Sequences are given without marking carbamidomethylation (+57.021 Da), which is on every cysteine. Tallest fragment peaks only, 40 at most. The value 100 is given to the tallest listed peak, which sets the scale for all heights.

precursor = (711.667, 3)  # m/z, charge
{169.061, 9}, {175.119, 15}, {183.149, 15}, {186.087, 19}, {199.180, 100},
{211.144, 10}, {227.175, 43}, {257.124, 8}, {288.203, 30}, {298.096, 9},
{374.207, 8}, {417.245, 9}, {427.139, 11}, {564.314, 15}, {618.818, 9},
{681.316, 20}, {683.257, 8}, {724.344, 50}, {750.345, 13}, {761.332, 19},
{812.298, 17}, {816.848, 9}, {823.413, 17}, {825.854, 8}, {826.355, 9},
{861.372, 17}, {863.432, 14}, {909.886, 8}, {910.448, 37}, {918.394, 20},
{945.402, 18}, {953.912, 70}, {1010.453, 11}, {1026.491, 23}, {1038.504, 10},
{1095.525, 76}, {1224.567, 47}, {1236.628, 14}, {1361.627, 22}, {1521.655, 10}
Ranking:
1) LLANAECHEGQSVCFEIR (prob. 0.99)
PTMs: only the fixed ones; Backbone bonds with an ion: 17 of 17; Taxon: Mus musculus; Observed mass: 2131.979 Da; Residues the ladder does not order: none
Fragment matches:
175.119	y1
186.087	internal-AN
199.180	a2
227.175	b2
257.124	internal-ANA
288.203	y2
298.096	internal-CH
417.245	y3
427.139	internal-ECH
564.314	y4
681.316	y11^2
724.344	y5
761.332	y12^2
816.848	y13-H2O^2
823.413	y6
825.854	y13^2
826.355	y13^2 isotope
861.372	y14^2
909.886	y15-NH3^2
910.448	y7
918.394	y15^2
945.402	y16-NH3^2
953.912	y16^2
1010.453	y17^2
1038.504	y8
1095.525	y9
1224.567	y10
1361.627	y11
1521.655	y12

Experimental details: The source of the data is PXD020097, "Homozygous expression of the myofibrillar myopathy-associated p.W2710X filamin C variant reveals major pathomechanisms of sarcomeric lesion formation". The sample was taken from Mus musculus. The sample: material: soleus muscle fiber sarcoplasm, laser-microdissected; extract: tryptic digest. The digestion used trypsin. Which instrument? Q Exactive.